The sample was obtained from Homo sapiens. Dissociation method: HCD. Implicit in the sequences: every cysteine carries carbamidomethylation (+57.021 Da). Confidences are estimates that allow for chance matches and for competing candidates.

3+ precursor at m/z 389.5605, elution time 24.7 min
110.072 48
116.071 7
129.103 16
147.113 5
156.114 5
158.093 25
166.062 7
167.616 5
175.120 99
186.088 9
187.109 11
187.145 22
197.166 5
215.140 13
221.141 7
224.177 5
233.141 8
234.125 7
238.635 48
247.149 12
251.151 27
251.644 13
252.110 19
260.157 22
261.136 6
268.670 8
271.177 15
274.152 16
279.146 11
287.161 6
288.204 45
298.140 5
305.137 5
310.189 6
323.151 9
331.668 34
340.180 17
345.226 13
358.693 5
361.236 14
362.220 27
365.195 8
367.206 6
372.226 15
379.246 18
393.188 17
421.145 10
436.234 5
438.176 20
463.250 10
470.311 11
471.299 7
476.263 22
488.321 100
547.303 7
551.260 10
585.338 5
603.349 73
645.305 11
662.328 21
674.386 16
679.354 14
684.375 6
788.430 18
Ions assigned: 110.072: imm. H, 158.093: y1-NH3+, 175.120: y1+, 186.088: int(NA), 187.145: int(TL-CO), 215.140: int(TL), 224.177: b2-H2O+, 238.635: b4-NH3++, 247.149: b4++, 251.151: int(IH), 252.110: int(HN), 271.177: y2-NH3+, 274.152: b5-NH3++, 288.204: y2+, 331.668: b6-NH3++, 340.180: b6++, 361.236: b3-H2O+, 362.220: b3-NH3+, 365.195: int(IHN), 372.226: y3-NH3+, 379.246: b3+, 436.234: int(IHNA), 438.176: int(HNAD), 463.250: y8++, 470.311: y4-H2O+, 471.299: y4-NH3+, 476.263: b4-NH3+, 488.321: y4+, 547.303: b5-NH3+, 585.338: y5-H2O+, 603.349: y5+, 662.328: b6-NH3+, 674.386: y6+, 679.354: b6+, 788.430: y7+
Likeliest peptide: KIHNADVTLR (firm, 99%)
Modifications: none; Elemental formula: C50H87N17O15; Calculated mass: 1165.6568 Da; Error: +2.5 ppm; Matched intensity: 77%; Protein match: Developmentally-regulated GTP-binding protein 1 (DRG1, Q9Y295); Residues: 213-222; Precursor neutral mass: 1165.660 Da; Order not fixed by the main ion series: K1-I2, V7-T8